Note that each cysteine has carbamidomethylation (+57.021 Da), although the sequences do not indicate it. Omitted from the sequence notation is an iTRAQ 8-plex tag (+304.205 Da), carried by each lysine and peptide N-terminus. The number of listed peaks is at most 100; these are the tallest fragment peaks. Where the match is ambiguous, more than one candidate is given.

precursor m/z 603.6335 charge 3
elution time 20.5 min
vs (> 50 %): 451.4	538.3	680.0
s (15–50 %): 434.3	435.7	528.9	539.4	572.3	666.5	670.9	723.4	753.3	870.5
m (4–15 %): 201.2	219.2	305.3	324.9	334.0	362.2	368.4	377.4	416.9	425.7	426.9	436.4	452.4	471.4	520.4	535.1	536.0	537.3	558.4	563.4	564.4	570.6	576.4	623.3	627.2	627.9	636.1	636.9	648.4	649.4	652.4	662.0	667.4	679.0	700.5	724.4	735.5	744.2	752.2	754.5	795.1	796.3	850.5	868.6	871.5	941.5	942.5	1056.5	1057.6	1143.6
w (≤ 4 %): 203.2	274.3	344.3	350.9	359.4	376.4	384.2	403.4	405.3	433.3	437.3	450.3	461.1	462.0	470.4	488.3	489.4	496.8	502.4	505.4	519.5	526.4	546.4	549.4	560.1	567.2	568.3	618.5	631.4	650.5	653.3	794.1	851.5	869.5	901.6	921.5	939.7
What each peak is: {"451.4": "y1 +K", "538.3": "y2 +S", "666.5": "y3 +Q", "868.6": "y5 +DS", "470.4": "y6^2 +A", "434.3": "b1 +E", "652.4": "b2 +W[+31.9898]", "723.4": "b3 +A", "870.5": "b4 +M[+15.9949]", "941.5": "b5 +A", "471.4": "b5^2", "1056.5": "b6 +D", "528.9": "b6^2", "1143.6": "b7 +S", "572.3": "b7^2", "680.0": "b9^2 +QS", "433.3": "y1-18", "649.4": "y3-17", "570.6": "y8-18^2", "627.2": "b8-18^2", "670.9": "b9-18^2", "452.4": "y1 iso1", "539.4": "y2 iso1", "650.5": "y3-17 iso1", "653.3": "b2 iso1", "667.4": "y3 iso1", "724.4": "b3 iso1", "869.5": "y5 iso1", "871.5": "b4 iso1", "942.5": "b5 iso1", "1057.6": "b6 iso1"}
Putative peptide: EW[+31.9898]AM[+15.9949]ADSQSK - 0.90
Mods: dioxidation on W2 and oxidation on M4; Chemical formula: C62[13C]14H121N19[15N]2O27S; Precursor mass error: -4.7 ppm; Protein match: Amyloid beta precursor like protein 1 (Aplp1, A6J9X4); Protein positions: 335-344; Observed mass: 1807.879 Da

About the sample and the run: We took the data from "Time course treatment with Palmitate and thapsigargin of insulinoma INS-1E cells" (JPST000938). The sample originates from Rattus rattus. Conditions of this sample: material: INS-1E insulinoma cells; strain: INS-1E. Proteolysis was carried out with trypsin. Fragmentation: CID; instrument: LTQ Orbitrap Velos. Expect fragment mass errors of up to 0.5 m/z.